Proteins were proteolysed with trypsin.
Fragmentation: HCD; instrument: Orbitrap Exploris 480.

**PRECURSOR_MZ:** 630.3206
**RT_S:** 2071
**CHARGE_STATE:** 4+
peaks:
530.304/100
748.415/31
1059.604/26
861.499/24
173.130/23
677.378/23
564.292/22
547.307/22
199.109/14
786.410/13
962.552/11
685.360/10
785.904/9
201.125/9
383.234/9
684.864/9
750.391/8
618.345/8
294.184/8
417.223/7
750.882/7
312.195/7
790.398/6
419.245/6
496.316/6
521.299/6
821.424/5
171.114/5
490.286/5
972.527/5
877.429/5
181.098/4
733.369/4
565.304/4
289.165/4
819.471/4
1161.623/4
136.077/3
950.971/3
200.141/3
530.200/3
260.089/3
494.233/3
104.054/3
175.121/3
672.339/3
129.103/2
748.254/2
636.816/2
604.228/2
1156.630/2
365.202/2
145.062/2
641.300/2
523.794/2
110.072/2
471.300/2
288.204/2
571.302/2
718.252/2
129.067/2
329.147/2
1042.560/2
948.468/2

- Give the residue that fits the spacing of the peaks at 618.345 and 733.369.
  The gap equals 115.024 and corresponds to aspartate (D), which has a residue mass of 115.027.

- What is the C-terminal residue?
  R, arginine.

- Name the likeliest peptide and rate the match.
  NIHEFIVRFPDMAASGDAGAMLR (0.99)

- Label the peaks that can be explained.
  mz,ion
104.054,immonium M
110.072,immonium H
175.121,y1
200.141,a2
260.089,internal SGD
288.204,y2
365.202,b3
419.245,y3
490.286,y4
494.233,b4
547.307,y5
618.345,y6
641.300,b5
684.864,b11^2
685.360,b11^2 isotope
733.369,y7
750.391,b12^2
785.904,b13^2
786.410,b13^2 isotope
790.398,y8
821.424,b14^2
877.429,y9
948.468,y10
950.971,b17^2
1156.630,b9
Probable co-eluting peptide: SIPTLALFQGGR/2 at m/z 630.36, with b2 201.125, y3 289.165, y4 417.223, y5 564.292, y6 677.378, y7 748.415, y8 861.499, y9 962.552, y10 1059.604